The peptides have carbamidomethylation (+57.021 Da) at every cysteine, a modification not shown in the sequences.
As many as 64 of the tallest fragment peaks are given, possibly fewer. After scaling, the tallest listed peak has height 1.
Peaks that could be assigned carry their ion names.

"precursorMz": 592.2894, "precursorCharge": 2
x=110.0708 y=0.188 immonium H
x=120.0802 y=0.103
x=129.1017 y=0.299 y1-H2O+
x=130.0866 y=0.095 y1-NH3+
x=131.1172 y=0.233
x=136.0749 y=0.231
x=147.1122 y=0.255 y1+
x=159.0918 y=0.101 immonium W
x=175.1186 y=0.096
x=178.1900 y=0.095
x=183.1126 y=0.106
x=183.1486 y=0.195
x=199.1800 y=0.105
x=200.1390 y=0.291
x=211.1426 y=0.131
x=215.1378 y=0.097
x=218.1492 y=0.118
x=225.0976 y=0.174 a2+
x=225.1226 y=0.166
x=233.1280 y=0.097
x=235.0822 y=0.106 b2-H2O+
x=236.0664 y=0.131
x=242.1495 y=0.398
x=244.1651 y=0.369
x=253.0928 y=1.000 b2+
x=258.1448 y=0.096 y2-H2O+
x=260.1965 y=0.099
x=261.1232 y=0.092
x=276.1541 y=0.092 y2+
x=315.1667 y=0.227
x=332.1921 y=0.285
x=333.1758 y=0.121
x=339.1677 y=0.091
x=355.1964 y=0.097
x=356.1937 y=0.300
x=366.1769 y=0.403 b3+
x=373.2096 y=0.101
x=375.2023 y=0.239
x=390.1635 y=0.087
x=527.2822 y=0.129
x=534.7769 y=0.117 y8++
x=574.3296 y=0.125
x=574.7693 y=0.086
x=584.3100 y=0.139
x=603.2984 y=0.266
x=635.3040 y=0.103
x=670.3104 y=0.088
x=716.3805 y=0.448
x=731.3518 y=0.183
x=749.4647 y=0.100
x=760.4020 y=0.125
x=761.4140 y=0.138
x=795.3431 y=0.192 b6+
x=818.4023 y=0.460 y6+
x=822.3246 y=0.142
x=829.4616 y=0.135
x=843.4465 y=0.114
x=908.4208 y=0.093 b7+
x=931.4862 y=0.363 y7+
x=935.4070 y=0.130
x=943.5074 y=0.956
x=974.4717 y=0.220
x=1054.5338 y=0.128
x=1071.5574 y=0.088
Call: DHLWNELEK
Match confidence: 99%
Modified residues: none | Chemical formula: C53H78N14O17 | Theoretical neutral mass: 1182.5669 Da | Error: -2.3 ppm | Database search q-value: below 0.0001
Another precursor seems to contribute: IQNILTEEPK/2 at m/z 592.83, with 242.1495 = b2+, 244.1651 = y2+, 356.1937 = b3+, 373.2096 = y3+, 603.2984 = y5+, 716.3805 = y6+, 829.4616 = y7+, 943.5074 = y8+

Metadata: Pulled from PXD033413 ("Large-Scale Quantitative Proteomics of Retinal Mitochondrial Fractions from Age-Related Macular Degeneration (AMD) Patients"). Material from Homo sapiens was analysed. Protein cleavage by trypsin. The instrument was Orbitrap Fusion Lumos.